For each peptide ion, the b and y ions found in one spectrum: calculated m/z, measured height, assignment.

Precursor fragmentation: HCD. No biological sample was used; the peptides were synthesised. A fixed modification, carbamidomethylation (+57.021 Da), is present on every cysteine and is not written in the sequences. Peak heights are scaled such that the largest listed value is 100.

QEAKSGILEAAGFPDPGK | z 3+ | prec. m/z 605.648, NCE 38
147.11: 8 (y1)
204.13: 14 (y2)
257.14: 2 (y5++)
258.11: 3 (b2)
301.19: 100 (y3)
329.15: 3 (b3)
416.21: 4 (y4)
513.27: 32 (y5)
514.27: 7 (b10++)
601.29: 2 (b6)
660.34: 4 (y6)
714.38: 3 (b7)
717.36: 13 (y7)
788.39: 7 (y8)
827.46: 1 (b8)
859.43: 6 (y9)

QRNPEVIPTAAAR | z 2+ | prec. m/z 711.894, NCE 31
175.12: 50 (y1)
285.17: 25 (b2)
399.21: 50 (b3)
586.33: 50 (y6)
837.46: 50 (b7)
1024.58: 100 (y10)
1138.62: 50 (y11)

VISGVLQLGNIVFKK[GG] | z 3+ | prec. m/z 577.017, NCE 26
213.16: 29 (b2)
261.16: 7 (y1)
300.19: 3 (b3)
318.20: 3 (y4++)
357.21: 6 (b4)
374.74: 1 (y5++)
389.25: 11 (y2)
431.76: 2 (y6++)
456.28: 8 (b5)
460.27: 2 (y7++)
516.81: 3 (y8++)
536.32: 26 (y3)
569.37: 4 (b6)
580.84: 3 (y9++)
635.39: 41 (y4)
637.39: 14 (y10++)
686.92: 2 (y11++)
697.42: 9 (b7)
715.43: 6 (y12++)
748.47: 9 (y5)
758.95: 100 (y13++)
810.51: 3 (b8)
815.49: 9 (y14++)
862.51: 9 (y6)
867.53: 3 (b9)
919.54: 25 (y7)
981.57: 14 (b10)
1032.62: 14 (y8)
1094.66: 4 (b11)
1160.68: 5 (y9)
1273.76: 1 (y10)

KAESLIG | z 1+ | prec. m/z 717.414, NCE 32
189.12: 5 (y2)
200.14: 8 (b2)
329.18: 34 (b3)
416.21: 17 (b4)
529.30: 100 (b5)
642.38: 76 (b6)

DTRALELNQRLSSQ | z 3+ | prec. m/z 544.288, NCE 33
147.08: 79 (y1)
217.08: 27 (b2)
234.11: 37 (y2)
279.16: 3 (b5++)
321.14: 4 (y3)
343.68: 9 (b6++)
373.18: 8 (b3)
400.22: 3 (b7++)
434.22: 3 (y4)
444.22: 10 (b4)
457.24: 2 (b8++)
521.27: 4 (b9++)
557.30: 29 (b5)
590.33: 23 (y5)
599.32: 53 (b10++)
655.86: 18 (b11++)
686.35: 100 (b6)
699.38: 48 (b12++)
707.89: 1 (y12++)
718.38: 25 (y6)
742.89: 41 (b13++)
799.43: 21 (b7)
832.43: 25 (y7)
913.47: 5 (b8)
945.51: 3 (y8)

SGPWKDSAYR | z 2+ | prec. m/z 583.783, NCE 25
496.25: 25 (y4)
511.76: 100 (y8++)
540.27: 25 (y9++)
611.28: 38 (y5)
739.37: 25 (y6)

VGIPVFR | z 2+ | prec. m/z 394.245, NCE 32
157.10: 7 (b2)
175.12: 16 (y1)
259.66: 17 (y4++)
322.19: 13 (y2)
421.26: 15 (y3)
518.31: 100 (y4)
631.39: 4 (y5)
688.41: 19 (y6)

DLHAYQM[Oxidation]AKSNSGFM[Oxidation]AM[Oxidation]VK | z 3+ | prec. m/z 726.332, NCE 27
147.11: 20 (y1)
246.18: 7 (y2)
366.18: 100 (b3)
437.21: 47 (b4)
438.19: 7 (b7++)
581.27: 13 (b10++)
600.28: 27 (b5)
616.29: 13 (y11++)
638.29: 20 (b11++)
681.81: 7 (b12++)
725.33: 13 (y13++)
728.34: 20 (b6)
783.85: 7 (b14++)
789.36: 20 (y14++)
815.38: 27 (y7)
870.89: 53 (y15++)
875.37: 13 (b7)
892.89: 13 (b16++)
902.41: 27 (y8)
906.41: 87 (y16++)
946.41: 33 (b8)
974.94: 27 (y17++)
1016.45: 20 (y9)
1103.49: 40 (y10)
1231.58: 13 (y11)

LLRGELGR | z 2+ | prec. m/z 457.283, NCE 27
175.12: 74 (y1)
227.18: 32 (b2)
232.14: 10 (y2)
344.20: 25 (y6++)
345.22: 100 (y3)
383.28: 35 (b3)
400.74: 20 (y7++)
474.27: 7 (y4)
531.29: 99 (y5)
569.34: 96 (b5)
682.42: 37 (b6)
687.39: 3 (y6)
739.45: 67 (b7)